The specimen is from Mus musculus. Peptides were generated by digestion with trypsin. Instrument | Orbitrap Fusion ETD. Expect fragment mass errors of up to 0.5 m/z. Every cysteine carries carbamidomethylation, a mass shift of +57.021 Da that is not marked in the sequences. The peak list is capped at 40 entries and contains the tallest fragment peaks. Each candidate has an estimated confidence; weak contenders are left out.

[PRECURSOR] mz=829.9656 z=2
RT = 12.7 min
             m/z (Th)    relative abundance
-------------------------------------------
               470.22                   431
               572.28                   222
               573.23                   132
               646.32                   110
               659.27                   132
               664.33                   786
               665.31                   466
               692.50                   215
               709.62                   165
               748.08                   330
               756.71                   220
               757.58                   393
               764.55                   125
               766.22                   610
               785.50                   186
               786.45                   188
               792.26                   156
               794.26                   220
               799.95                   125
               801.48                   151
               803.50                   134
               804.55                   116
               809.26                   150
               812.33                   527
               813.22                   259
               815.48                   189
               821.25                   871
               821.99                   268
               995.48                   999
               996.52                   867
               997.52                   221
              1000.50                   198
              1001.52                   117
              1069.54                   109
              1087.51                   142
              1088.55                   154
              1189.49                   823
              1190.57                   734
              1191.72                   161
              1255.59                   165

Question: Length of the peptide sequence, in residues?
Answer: It contains 16 residues.

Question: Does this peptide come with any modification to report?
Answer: No modifications to list.

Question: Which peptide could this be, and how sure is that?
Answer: KLLDGHPAPASPAKEK, 0.99

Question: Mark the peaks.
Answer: 470.22 is b4 | 572.28 is y5 | 646.32 is b6-H2O | 659.27 is y6 | 664.33 is b6 | 692.50 is b14^2 | 766.22 is y15^2 | 821.25 is p-H2O^2 | 995.48 is y10 | 1000.50 is b10 | 1001.52 is b10 13C | 1069.54 is b11-H2O | 1087.51 is b11 | 1189.49 is y12 | 1190.57 is y12 13C | 1255.59 is b13